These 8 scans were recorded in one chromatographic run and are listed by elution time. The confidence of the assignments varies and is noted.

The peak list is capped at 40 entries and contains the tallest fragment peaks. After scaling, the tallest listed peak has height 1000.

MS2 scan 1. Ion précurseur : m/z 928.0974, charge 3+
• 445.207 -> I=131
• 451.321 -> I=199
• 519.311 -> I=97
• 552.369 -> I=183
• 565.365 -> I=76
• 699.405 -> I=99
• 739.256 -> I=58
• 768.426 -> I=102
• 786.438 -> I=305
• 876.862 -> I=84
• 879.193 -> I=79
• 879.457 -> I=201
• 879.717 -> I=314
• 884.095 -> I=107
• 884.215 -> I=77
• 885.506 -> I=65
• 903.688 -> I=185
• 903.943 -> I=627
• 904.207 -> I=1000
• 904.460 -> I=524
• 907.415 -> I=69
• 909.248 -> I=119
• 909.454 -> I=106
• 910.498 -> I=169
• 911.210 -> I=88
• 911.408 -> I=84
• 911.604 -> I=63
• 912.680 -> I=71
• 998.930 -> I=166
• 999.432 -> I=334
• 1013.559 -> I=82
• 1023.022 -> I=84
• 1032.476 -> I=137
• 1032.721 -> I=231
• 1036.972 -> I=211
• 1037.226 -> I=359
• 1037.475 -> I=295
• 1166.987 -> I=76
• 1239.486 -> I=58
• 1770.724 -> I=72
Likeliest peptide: [Acetyl]-AS[Phospho]TEEVSQERSENSIQVSM[Oxidation]TK[TMTpro]
Reliability: tentative
Close rivals: [Acetyl]-AST[Phospho]EEVSQERSENSIQVSM[Oxidation]TK[TMTpro] (doubtful); [Acetyl]-ASTEEVS[Phospho]QERSENSIQVSM[Oxidation]TK[TMTpro] (doubtful); [Acetyl]-ASTEEVSQERSENS[Phospho]IQVSM[Oxidation]TK[TMTpro] (doubtful)
The site of the modification is ambiguous.
Fragment matches, taking the likeliest candidate:
m/z 451.321: y1+
m/z 552.369: y2+
m/z 699.405: y3+
m/z 739.256: b6+
m/z 768.426: y4-H2O+
m/z 786.438: y4+
m/z 885.506: y5+
m/z 998.930: b17++
m/z 999.432: b17++ isotope
m/z 1013.559: y6+
m/z 1239.486: b10+

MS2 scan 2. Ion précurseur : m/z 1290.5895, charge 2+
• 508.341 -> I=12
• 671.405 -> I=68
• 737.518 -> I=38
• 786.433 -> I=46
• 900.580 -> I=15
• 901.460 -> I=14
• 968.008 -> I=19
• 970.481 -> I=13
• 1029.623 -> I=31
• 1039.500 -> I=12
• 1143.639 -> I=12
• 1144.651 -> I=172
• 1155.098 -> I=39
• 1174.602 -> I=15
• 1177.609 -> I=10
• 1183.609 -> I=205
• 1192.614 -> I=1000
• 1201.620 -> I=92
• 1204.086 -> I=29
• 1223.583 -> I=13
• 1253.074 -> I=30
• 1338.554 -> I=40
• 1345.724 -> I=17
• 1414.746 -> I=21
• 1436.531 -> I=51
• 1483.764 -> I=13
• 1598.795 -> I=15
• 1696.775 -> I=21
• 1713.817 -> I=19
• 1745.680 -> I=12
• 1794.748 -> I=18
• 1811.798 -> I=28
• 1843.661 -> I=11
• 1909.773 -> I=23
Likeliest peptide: [TMTpro]-K[TMTpro]YEDSNS[Phospho]S[Phospho]DDYK[TMTpro]G
Reliability: fairly confident
Close rivals: none found
Mass error: -0.3 ppm
Fragment matches:
m/z 508.341: y2+
m/z 671.405: y3+
m/z 737.518: b1+
m/z 786.433: y4+
m/z 900.580: b2+
m/z 901.460: y5+
m/z 970.481: y6-H3PO4+
m/z 1029.623: b3+
m/z 1144.651: b4+
m/z 1204.086: b12-H3PO4++
m/z 1253.074: b12++
m/z 1338.554: y9-H3PO4+
m/z 1345.724: b6+
m/z 1414.746: b7-H3PO4+
m/z 1436.531: y9+
m/z 1696.775: b9-H3PO4+
m/z 1745.680: y12-H3PO4+
m/z 1794.748: b9+
m/z 1811.798: b10-H3PO4+
m/z 1843.661: y12+
m/z 1909.773: b10+

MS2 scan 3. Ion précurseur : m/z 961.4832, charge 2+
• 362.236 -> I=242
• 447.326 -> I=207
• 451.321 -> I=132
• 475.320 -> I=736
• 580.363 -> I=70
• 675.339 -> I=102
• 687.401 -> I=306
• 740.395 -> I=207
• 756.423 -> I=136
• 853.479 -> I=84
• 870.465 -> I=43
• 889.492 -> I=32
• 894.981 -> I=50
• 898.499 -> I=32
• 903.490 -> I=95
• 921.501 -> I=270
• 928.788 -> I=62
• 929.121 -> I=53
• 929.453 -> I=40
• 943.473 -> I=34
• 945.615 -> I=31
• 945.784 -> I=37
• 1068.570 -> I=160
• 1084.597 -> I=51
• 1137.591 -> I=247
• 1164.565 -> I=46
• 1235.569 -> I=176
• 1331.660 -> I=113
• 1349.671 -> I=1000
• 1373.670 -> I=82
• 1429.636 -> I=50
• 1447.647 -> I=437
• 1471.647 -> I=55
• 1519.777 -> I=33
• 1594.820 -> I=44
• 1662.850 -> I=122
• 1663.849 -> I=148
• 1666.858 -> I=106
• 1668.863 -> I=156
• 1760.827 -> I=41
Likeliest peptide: [TMTpro]-GIPDS[Phospho]NTLC[Carbamidomethyl]EK[TMTpro]
Reliability: confident
Close rivals: none found
Mass error: +0.3 ppm | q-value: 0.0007
Fragment matches:
m/z 362.236: b1+
m/z 447.326: a2+
m/z 451.321: y1+
m/z 475.320: b2+
m/z 580.363: y2+
m/z 675.339: y9-H3PO4++
m/z 687.401: b4+
m/z 740.395: y3+
m/z 756.423: b5-H3PO4+
m/z 853.479: y4+
m/z 870.465: b6-H3PO4+
m/z 1068.570: y6+
m/z 1084.597: b8-H3PO4+
m/z 1137.591: y7-H3PO4+
m/z 1164.565: b8-H2O+
m/z 1235.569: y7+
m/z 1349.671: y9-H3PO4+
m/z 1373.670: b10-H3PO4+
m/z 1429.636: y9-H2O+
m/z 1447.647: y9+
m/z 1471.647: b10+

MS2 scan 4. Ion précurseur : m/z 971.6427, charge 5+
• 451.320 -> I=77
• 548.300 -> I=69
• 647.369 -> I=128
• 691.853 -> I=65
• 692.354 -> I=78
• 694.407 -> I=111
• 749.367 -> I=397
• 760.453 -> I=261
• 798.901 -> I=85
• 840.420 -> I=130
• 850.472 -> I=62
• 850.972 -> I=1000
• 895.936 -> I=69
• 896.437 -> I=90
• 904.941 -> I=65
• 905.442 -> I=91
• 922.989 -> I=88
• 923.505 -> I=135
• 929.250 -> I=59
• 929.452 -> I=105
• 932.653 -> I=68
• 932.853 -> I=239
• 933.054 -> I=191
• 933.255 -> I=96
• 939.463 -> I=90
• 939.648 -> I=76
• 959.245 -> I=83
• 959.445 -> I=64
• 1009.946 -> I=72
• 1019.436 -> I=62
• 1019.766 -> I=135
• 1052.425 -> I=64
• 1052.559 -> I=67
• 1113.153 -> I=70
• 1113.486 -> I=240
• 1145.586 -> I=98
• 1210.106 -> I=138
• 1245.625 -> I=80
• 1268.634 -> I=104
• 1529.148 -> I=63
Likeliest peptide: [TMTpro]-QDVLYETDK[TMTpro]PQTM[Oxidation]DEAS[Phospho]YEET[Phospho]VDEDAHHVNEK[TMTpro]
Reliability: tentative
Close rivals: [TMTpro]-QDVLYETDK[TMTpro]PQT[Phospho]M[Oxidation]DEASYEET[Phospho]VDEDAHHVNEK[TMTpro] (doubtful); [TMTpro]-QDVLYETDK[TMTpro]PQTM[Oxidation]DEASY[Phospho]EET[Phospho]VDEDAHHVNEK[TMTpro] (doubtful)
The site of the modification is ambiguous.
Fragment matches, taking the likeliest candidate:
m/z 451.320: y1+
m/z 548.300: b2+
m/z 647.369: b3+
m/z 691.853: y9++
m/z 692.354: y9++ isotope
m/z 694.407: y3+
m/z 749.367: y10++
m/z 760.453: b4+
m/z 798.901: y11++
m/z 840.420: y12-H3PO4++
m/z 850.972: b9++
m/z 904.941: y13-H3PO4++
m/z 905.442: y13-H3PO4++ isotope
m/z 1009.946: y14-NH3++
m/z 1052.559: b6+
m/z 1268.634: b8+

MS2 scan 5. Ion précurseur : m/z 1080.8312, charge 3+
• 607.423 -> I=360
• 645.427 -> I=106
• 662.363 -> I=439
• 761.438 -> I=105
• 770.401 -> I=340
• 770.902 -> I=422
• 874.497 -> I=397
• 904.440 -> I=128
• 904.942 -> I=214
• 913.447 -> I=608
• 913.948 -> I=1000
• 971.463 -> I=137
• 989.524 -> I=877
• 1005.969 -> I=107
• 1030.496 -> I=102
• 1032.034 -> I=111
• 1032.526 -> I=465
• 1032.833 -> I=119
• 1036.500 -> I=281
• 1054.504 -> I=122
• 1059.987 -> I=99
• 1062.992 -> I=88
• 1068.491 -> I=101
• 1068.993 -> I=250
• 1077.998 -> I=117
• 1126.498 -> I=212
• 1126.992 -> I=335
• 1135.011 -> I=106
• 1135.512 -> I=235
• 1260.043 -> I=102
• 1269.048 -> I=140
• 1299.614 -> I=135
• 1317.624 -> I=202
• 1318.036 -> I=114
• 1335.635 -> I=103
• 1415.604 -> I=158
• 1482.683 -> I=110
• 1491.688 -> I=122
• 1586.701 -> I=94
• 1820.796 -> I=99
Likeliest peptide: [TMTpro]-NILNDDGS[Phospho]SDGNDTDVHSMFDRK[TMTpro]
Reliability: tentative
Close rivals: [TMTpro]-NILNDDGSS[Phospho]DGNDTDVHSMFDRK[TMTpro] (doubtful)
The site of the modification is ambiguous.
Fragment matches, taking the likeliest candidate:
m/z 607.423: y2+
m/z 645.427: b3+
m/z 662.363: y8++
m/z 770.401: y10++
m/z 770.902: y10++ isotope
m/z 874.497: b5+
m/z 904.440: y13-H2O++
m/z 904.942: y13-NH3++
m/z 913.447: y13++
m/z 913.948: y13++ isotope
m/z 989.524: b6+
m/z 1005.969: y15-NH3++
m/z 1135.011: y18-H3PO4++
m/z 1135.512: y18-H3PO4++ isotope
m/z 1317.624: b10-H3PO4+
m/z 1415.604: b10+

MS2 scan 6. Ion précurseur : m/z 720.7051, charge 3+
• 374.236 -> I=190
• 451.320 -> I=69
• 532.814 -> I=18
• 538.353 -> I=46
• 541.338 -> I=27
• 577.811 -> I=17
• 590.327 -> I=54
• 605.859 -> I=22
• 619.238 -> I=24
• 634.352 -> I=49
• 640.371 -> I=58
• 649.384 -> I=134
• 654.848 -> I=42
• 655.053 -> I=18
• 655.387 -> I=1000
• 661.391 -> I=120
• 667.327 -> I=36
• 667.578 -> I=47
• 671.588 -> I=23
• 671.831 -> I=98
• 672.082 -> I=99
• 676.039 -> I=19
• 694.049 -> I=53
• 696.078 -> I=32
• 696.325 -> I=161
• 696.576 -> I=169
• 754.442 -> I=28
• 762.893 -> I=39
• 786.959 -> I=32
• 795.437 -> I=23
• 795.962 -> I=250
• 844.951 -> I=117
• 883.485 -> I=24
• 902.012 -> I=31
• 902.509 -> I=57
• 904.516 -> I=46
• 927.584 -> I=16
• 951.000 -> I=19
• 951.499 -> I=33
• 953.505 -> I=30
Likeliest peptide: [TMTpro]-S[Phospho]PLLLRDES[Phospho]FSK[TMTpro]
Reliability: fairly confident
Close rivals: [TMTpro]-S[Phospho]PLLLRDESFS[Phospho]K[TMTpro] (doubtful)
The site of the modification is ambiguous.
Mass error: +0.4 ppm | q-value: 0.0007
Fragment matches, taking the likeliest candidate:
m/z 451.320: y1+
m/z 532.814: b6++
m/z 538.353: y2+
m/z 541.338: b7-H3PO4++
m/z 577.811: y7-H3PO4++
m/z 590.327: b7++
m/z 605.859: b8-H3PO4++
m/z 634.352: y8-H3PO4++
m/z 654.848: b8++
m/z 754.442: y4-H3PO4+
m/z 762.893: b10-H3PO4++
m/z 795.437: b4+
m/z 795.962: y11-H3PO4++
m/z 844.951: y11++
m/z 883.485: y5-H3PO4+

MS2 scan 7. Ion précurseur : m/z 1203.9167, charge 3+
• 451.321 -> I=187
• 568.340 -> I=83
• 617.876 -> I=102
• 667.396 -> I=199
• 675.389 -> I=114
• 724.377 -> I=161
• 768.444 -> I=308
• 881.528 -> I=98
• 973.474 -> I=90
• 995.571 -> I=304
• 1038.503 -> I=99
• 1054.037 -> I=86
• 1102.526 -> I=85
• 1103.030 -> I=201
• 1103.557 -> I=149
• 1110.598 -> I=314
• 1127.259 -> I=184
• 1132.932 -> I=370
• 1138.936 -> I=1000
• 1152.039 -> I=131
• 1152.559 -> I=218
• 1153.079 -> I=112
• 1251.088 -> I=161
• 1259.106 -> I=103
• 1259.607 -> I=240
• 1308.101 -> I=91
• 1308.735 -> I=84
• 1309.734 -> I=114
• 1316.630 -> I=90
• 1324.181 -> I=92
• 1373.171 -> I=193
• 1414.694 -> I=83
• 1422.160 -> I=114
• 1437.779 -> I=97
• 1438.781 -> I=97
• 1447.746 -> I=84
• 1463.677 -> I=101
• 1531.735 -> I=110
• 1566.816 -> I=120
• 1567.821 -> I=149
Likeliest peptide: [TMTpro]-K[TMTpro]NS[Phospho]NTVDSS[Phospho]ENVEEVVDNLTSEK[TMTpro]
Reliability: tentative
Close rivals: [TMTpro]-K[TMTpro]NS[Phospho]NTVDS[Phospho]SENVEEVVDNLTSEK[TMTpro] (doubtful); [TMTpro]-K[TMTpro]NSNT[Phospho]VDSS[Phospho]ENVEEVVDNLTSEK[TMTpro] (doubtful); [TMTpro]-K[TMTpro]NSNT[Phospho]VDS[Phospho]SENVEEVVDNLTSEK[TMTpro] (doubtful)
The site of the modification is ambiguous.
Fragment matches, taking the likeliest candidate:
m/z 451.321: y1+
m/z 568.340: b5-H3PO4++
m/z 617.876: b6-H3PO4++
m/z 667.396: y3+
m/z 675.389: b7-H3PO4++
m/z 724.377: b7++
m/z 768.444: y4+
m/z 881.528: y5+
m/z 973.474: b12-H3PO4++
m/z 995.571: y6+
m/z 1102.526: b14-H3PO4++
m/z 1103.030: b14-H3PO4++ isotope
m/z 1110.598: y7+
m/z 1259.106: b17-H3PO4++
m/z 1259.607: b17-H3PO4++ isotope
m/z 1308.101: b17++
m/z 1308.735: y9+
m/z 1309.734: y9+ isotope
m/z 1437.779: y10+
m/z 1438.781: y10+ isotope
m/z 1447.746: b7+
m/z 1463.677: b20-NH3++
m/z 1566.816: y11+
m/z 1567.821: y11+ isotope

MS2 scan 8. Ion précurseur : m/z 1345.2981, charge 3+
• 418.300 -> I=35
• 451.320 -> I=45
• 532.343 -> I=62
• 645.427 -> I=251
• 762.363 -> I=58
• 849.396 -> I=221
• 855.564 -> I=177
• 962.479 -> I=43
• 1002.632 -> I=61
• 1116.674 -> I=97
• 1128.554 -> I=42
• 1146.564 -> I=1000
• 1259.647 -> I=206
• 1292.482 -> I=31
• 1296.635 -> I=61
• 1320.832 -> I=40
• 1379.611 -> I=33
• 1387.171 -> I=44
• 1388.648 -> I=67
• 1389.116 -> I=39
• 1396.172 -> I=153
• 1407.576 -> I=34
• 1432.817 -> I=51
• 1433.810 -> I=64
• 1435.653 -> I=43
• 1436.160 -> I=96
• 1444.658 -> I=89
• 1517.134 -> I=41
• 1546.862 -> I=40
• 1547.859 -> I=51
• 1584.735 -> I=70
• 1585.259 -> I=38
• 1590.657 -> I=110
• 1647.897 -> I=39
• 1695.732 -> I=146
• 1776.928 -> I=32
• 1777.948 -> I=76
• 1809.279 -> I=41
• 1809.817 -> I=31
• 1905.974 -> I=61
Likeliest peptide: [TMTpro]-INIPIFNSQTNTEEDTNNS[Phospho]EELPSLSSEEIER
Reliability: leaning
Close rivals: [TMTpro]-INIPIFNSQTNTEEDT[Phospho]NNSEELPSLSSEEIER (doubtful)
The site of the modification is ambiguous.
Fragment matches, taking the likeliest candidate:
m/z 418.300: b1+
m/z 532.343: b2+
m/z 645.427: b3+
m/z 762.363: y6+
m/z 849.396: y7+
m/z 855.564: b5+
m/z 962.479: y8+
m/z 1002.632: b6+
m/z 1116.674: b7+
m/z 1128.554: y10-H2O+
m/z 1146.564: y10+
m/z 1259.647: y11+
m/z 1407.576: y24-NH3++
m/z 1432.817: b10+
m/z 1433.810: b10+ isotope
m/z 1546.862: b11+
m/z 1547.859: b11+ isotope
m/z 1647.897: b12+
m/z 1776.928: b13+
m/z 1905.974: b14+

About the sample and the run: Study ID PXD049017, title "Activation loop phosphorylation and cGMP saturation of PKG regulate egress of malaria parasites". Sample from Plasmodium falciparum 3D7. Saponin-lysed schizonts, urea extraction, LysC/trypsin digestion, TMTpro 18-plex labelling, SMOAC (TiO2 and Fe-NTA) phosphopeptide enrichment, high-pH reversed-phase fractionation; nanoLC on 50 cm EASY-Spray column, Orbitrap DDA with HCD MS2 and SPS MS3. Experimental condition: strain: 3D7; material: schizonts; treatment: compound 2 for 2 h then washout for 15 min; extract: phosphopeptides (SMOAC TiO2 and Fe-NTA), high pH reversed-phase fraction; tmt mix: PKG-GFP control, pkg T695A and pkg T695E lines (rapamycin treated), 3 biological x 2 technical replicates; fraction: 4. Digestion enzyme: trypsin. Recorded with CID fragmentation (instrument: Orbitrap Eclipse).